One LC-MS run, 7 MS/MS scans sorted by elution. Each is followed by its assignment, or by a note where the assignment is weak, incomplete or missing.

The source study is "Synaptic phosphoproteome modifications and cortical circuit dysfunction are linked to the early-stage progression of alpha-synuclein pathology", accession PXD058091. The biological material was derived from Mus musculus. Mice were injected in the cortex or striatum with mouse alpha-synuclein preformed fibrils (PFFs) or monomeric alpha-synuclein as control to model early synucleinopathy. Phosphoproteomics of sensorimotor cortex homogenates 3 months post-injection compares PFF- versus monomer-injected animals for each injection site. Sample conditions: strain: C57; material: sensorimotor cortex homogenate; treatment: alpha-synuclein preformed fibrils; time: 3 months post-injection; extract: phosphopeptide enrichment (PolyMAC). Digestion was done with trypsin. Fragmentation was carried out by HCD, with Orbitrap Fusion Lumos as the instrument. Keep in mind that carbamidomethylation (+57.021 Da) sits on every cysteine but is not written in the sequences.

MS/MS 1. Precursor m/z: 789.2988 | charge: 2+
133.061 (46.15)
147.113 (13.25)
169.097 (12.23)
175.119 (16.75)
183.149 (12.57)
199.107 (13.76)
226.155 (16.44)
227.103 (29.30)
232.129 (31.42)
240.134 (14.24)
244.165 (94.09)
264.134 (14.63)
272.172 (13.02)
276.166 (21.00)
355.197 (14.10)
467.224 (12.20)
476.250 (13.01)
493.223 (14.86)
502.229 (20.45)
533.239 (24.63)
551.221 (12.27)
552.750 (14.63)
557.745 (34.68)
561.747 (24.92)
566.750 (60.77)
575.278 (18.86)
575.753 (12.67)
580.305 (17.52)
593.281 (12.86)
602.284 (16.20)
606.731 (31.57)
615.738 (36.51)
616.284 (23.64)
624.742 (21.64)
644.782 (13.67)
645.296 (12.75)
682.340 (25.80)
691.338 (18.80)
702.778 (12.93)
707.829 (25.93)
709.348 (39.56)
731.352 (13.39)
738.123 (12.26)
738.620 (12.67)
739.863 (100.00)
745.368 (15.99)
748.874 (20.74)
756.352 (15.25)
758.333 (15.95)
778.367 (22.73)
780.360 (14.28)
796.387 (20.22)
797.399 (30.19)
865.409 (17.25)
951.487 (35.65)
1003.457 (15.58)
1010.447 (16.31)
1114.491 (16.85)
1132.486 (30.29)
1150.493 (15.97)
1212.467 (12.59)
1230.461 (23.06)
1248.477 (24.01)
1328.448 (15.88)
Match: ISHELESS(+79.97)SS(+79.97)EVN (prob. 35%); ISHELESS(+79.97)S(+79.97)SEVN (prob. 35%); ISHELESSS(+79.97)S(+79.97)EVN (prob. 15%); ISHELES(+79.97)SS(+79.97)SEVN (prob. 5%)
Too few site-determining ions to place the modification firmly.
Identified fragments (best match): {"133.061": "y1", "232.129": "y2", "467.224": "b4", "580.305": "b5", "624.742": "b11-H3PO4^2", "691.338": "b6-H2O", "709.348": "b6", "778.367": "b7-H2O", "796.387": "b7", "865.409": "b8-H3PO4", "1248.477": "b11-H3PO4", "1328.448": "b11-H2O"}

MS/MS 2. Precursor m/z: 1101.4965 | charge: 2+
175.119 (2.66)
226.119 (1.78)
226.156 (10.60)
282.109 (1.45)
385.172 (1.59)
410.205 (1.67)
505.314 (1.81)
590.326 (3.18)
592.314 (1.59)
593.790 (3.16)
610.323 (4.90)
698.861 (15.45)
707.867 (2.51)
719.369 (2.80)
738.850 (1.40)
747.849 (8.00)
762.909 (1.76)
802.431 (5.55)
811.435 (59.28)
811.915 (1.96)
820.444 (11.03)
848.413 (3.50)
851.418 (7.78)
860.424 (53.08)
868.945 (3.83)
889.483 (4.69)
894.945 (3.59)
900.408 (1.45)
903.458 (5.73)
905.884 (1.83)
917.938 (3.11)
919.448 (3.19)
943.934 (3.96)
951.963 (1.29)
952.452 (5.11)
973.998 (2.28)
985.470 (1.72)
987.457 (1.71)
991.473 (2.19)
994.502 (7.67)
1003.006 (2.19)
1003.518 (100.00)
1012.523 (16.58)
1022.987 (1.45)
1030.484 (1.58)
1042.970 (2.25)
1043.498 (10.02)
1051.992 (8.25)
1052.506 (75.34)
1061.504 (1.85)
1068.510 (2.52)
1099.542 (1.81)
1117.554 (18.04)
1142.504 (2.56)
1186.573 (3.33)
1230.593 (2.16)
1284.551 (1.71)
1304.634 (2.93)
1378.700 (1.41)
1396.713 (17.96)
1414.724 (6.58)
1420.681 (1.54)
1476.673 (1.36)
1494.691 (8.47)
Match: SLS(+79.97)DPKPLS(+79.97)PTAEESAKER (prob. 75%); S(+79.97)LSDPKPLS(+79.97)PTAEESAKER (prob. 20%)
Too few site-determining ions to place the modification firmly.
Identified fragments (best match): {"175.119": "y1", "226.156": "int(PK)", "385.172": "b4-H3PO4", "590.326": "y5", "593.790": "y11-H3PO4^2", "610.323": "b6-H3PO4", "698.861": "y13-H3PO4^2", "719.369": "y6", "738.850": "y13-H2O^2", "747.849": "y13^2", "762.909": "y14-H3PO4^2", "811.435": "y15-H3PO4^2", "848.413": "y7", "851.418": "y15-H2O^2", "860.424": "y15^2", "868.945": "y16-H3PO4^2", "917.938": "y16^2", "919.448": "y8", "952.452": "y17-H3PO4^2", "987.457": "b9-H3PO4", "1052.506": "parent-H3PO4^2", "1099.542": "y10-H2O", "1117.554": "y10", "1186.573": "y11-H3PO4", "1284.551": "y11", "1396.713": "y13-H3PO4", "1476.673": "y13-H2O", "1494.691": "y13"}

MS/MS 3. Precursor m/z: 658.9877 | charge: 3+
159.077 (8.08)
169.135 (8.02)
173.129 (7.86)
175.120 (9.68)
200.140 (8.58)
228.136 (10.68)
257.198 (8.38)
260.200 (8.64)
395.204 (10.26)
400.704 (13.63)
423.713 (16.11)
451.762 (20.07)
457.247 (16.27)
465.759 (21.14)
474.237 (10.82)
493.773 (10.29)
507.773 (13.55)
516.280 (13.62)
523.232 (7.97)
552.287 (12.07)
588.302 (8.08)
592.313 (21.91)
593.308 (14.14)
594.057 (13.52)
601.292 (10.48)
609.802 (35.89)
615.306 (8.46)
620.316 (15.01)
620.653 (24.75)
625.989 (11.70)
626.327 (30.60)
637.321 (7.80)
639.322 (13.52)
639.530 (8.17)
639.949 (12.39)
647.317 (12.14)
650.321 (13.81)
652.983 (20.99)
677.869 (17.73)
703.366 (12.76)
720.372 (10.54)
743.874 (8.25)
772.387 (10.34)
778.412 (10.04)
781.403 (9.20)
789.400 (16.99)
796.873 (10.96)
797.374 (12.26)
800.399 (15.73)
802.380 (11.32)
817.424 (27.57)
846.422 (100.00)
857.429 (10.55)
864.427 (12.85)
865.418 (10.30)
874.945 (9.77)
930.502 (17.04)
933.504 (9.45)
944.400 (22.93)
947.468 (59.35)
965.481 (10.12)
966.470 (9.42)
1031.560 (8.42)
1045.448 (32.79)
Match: KKSPDFNLTGS(+79.97)QSNMLK (prob. 95%)
Error: +6.6 ppm
Bond coverage: 8 of 16
Identified fragments: {"159.077": "int(TG)", "200.140": "int(NL-CO)", "228.136": "int(NL)", "257.198": "b2", "260.200": "y2", "395.204": "y7-H3PO4^2", "400.704": "b7-NH3^2", "423.713": "y8-H3PO4^2", "457.247": "b8-NH3^2", "465.759": "b8^2", "474.237": "y9-H3PO4^2", "507.773": "b9-NH3^2", "516.280": "b9^2", "523.232": "y9^2", "592.313": "y5", "626.327": "parent-H3PO4^3", "652.983": "parent-H2O^3", "703.366": "b6", "720.372": "y6", "743.874": "b14-H3PO4^2", "789.400": "y7-H3PO4", "800.399": "b7-NH3", "817.424": "b7", "846.422": "y8-H3PO4", "874.945": "y16-H3PO4^2", "930.502": "b8", "944.400": "y8", "947.468": "y9-H3PO4", "1031.560": "b9", "1045.448": "y9"}

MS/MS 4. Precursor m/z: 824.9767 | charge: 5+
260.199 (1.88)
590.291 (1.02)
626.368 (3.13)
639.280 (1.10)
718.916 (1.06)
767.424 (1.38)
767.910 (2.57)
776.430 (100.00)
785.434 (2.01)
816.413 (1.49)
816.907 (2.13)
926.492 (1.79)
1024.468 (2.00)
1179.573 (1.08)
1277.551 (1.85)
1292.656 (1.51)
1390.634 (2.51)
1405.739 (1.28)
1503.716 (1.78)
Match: unassigned

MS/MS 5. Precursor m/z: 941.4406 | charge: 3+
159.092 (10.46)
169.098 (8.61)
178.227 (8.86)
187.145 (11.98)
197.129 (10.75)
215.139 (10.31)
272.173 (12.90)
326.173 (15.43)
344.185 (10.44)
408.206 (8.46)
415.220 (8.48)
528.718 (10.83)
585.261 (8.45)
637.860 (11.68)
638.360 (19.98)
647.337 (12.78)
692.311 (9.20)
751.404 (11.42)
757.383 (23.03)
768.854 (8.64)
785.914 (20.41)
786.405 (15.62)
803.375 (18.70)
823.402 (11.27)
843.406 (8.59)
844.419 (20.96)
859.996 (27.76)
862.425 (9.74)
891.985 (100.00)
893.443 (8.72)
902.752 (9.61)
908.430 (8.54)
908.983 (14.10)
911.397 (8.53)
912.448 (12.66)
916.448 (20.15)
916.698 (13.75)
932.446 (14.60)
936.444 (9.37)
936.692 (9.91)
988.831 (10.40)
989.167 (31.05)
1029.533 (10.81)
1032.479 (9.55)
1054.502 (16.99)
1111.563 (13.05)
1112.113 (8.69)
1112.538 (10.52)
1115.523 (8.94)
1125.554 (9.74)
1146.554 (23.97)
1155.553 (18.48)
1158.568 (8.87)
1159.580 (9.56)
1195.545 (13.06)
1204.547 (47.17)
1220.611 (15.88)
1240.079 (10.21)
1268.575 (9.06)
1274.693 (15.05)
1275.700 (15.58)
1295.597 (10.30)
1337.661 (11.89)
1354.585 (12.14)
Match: LTEAPSCSVSISHVGPIADSS(+79.97)PAASSSK (prob. 40%); LTEAPSCSVSISHVGPIADS(+79.97)SPAASSSK (prob. 20%); LTEAPSCSVSIS(+79.97)HVGPIADSSPAASSSK (prob. 15%); LTEAPSCSVS(+79.97)ISHVGPIADSSPAASSSK (prob. 10%)
Too few site-determining ions to place the modification firmly.
Identified fragments (best match): {"187.145": "a2", "197.129": "b2-H2O", "215.139": "b2", "326.173": "b3-H2O", "344.185": "b3", "408.206": "y4", "415.220": "b4", "647.337": "y7", "803.375": "y9-H3PO4", "1032.479": "b10", "1155.553": "y24-H3PO4^2", "1195.545": "y24-H2O^2", "1204.547": "y24^2", "1240.079": "y25^2", "1295.597": "y26-H2O^2", "1354.585": "y14"}

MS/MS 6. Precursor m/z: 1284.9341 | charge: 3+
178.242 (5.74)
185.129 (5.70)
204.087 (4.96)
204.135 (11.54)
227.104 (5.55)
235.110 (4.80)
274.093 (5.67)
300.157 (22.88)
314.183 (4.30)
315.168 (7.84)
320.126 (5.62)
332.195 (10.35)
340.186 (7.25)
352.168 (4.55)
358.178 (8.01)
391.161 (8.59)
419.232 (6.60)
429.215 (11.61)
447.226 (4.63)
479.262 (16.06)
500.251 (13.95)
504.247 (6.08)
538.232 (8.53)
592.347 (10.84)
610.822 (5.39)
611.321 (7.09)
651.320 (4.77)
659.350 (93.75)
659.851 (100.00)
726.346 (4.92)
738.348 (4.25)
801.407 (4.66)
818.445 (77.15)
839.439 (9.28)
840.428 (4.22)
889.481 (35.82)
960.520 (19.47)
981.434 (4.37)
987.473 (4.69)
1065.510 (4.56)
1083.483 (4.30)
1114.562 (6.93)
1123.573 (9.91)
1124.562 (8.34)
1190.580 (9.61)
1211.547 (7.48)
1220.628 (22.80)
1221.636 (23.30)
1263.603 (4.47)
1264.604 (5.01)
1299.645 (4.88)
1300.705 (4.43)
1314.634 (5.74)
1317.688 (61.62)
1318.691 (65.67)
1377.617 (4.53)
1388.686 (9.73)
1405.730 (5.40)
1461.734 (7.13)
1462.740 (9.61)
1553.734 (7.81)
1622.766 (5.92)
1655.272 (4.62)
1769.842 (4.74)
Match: IADFGFSNEFTFGNKLDT(+79.97)FCGSPPYAAPELFQGK (prob. 50%); IADFGFSNEFTFGNKLDTFCGS(+79.97)PPYAAPELFQGK (prob. 25%); IADFGFSNEFT(+79.97)FGNKLDTFCGSPPYAAPELFQGK (prob. 10%)
Too few site-determining ions to place the modification firmly.
Identified fragments (best match): {"185.129": "b2", "204.135": "y2", "227.104": "int(PE)", "235.110": "int(FS)", "300.157": "b3", "314.183": "y3-H2O", "315.168": "y3-NH3", "320.126": "int(DFG)", "332.195": "y3", "340.186": "int(PEL)", "352.168": "int(FGF)", "358.178": "int(PPY)", "391.161": "int(NEF)", "419.232": "a4", "429.215": "b4-H2O", "447.226": "b4", "479.262": "y4", "500.251": "int(PPYAA)", "504.247": "b5", "538.232": "int(KLDT(+79.97))", "592.347": "y5", "610.822": "y11^2", "611.321": "y11^2 13C", "651.320": "b6", "659.350": "y12^2", "659.851": "y12^2 13C", "738.348": "b7", "818.445": "y7", "889.481": "y8", "960.520": "y9", "981.434": "b9", "1123.573": "y10", "1211.547": "b11-H2O", "1220.628": "y11", "1221.636": "y11 13C", "1263.603": "y23-H3PO4^2", "1317.688": "y12", "1318.691": "y12 13C", "1461.734": "y14", "1462.740": "y14 13C"}

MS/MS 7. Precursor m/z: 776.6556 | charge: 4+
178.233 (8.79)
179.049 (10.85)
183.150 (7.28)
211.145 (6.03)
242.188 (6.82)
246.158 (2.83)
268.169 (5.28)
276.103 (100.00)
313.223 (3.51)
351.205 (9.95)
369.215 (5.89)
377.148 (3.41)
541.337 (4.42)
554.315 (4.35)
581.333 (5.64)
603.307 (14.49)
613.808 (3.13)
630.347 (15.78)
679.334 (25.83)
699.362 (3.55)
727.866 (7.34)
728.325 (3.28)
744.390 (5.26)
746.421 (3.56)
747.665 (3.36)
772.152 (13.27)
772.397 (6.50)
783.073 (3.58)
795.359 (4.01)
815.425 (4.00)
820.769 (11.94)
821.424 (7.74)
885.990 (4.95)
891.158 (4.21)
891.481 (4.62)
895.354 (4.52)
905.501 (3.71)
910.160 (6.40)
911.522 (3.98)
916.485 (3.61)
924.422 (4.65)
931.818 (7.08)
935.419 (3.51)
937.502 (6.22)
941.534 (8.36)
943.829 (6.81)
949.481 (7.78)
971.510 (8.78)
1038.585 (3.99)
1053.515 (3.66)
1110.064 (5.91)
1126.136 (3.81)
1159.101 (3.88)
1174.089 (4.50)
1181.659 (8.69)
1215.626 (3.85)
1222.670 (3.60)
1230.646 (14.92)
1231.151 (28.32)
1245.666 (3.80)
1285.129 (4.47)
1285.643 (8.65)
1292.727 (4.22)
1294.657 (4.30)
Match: LKAEVSSSIYFHKPRES(+79.97)PPLLPLGTPC (prob. 55%); LKAEVSS(+79.97)SIYFHKPRESPPLLPLGTPC (prob. 10%); LKAEVS(+79.97)SSIYFHKPRESPPLLPLGTPC (prob. 10%); LKAEVSSS(+79.97)IYFHKPRESPPLLPLGTPC (prob. 10%)
Too few site-determining ions to place the modification firmly.
Identified fragments (best match): {"179.049": "y1", "242.188": "b2", "268.169": "int(PLG)", "276.103": "y2", "313.223": "b3", "369.215": "int(PLGT)", "377.148": "y3", "541.337": "b5", "772.152": "parent-H2O^4", "772.397": "parent-NH3^4", "783.073": "b20^3", "820.769": "b21^3", "971.510": "b17-H3PO4^2", "1174.089": "b20^2", "1181.659": "b21-H3PO4^2", "1230.646": "b21^2", "1231.151": "b21^2 13C"}